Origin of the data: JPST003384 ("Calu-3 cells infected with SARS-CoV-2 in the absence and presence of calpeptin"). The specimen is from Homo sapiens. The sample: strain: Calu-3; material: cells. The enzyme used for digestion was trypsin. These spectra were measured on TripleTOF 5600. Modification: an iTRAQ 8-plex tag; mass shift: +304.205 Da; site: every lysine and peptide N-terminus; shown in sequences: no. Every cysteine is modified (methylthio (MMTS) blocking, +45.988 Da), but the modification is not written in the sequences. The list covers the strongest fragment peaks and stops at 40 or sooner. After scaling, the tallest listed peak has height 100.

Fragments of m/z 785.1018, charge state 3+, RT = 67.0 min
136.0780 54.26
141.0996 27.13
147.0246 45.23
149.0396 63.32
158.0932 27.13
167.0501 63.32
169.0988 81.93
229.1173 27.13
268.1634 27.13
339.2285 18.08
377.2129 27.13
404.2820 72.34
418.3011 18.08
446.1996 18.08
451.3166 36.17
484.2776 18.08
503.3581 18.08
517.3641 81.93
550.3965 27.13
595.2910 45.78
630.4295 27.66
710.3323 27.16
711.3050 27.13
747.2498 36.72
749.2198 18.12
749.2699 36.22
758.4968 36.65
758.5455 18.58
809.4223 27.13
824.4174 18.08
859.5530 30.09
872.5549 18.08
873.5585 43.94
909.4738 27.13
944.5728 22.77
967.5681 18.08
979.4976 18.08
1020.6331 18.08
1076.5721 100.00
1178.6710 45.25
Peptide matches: {"VILQDFTGVPAVVDFAAMR": 0.90}
Monoisotopic mass: 2352.2818 Da | Precursor error: +0.7 ppm | Explained intensity: 34% | Backbone bonds with an ion: 8 of 18 | Source protein: Cytoplasmic aconitate hydratase (ACO1, P21399) | Position in protein: 83-101 | Protein's organism: Homo sapiens | Precursor neutral mass: 2352.284 Da | Order not shown by the fragments: L3-Q4, D5-G8, A11-V13, F15-R19
Peak labels:
158.09  y1-NH3
268.16  internal VPA
404.28  b1
517.36  b2
595.29  y5
710.33  y6
758.50  b4
979.50  y9
1076.57  y10
1178.67  b8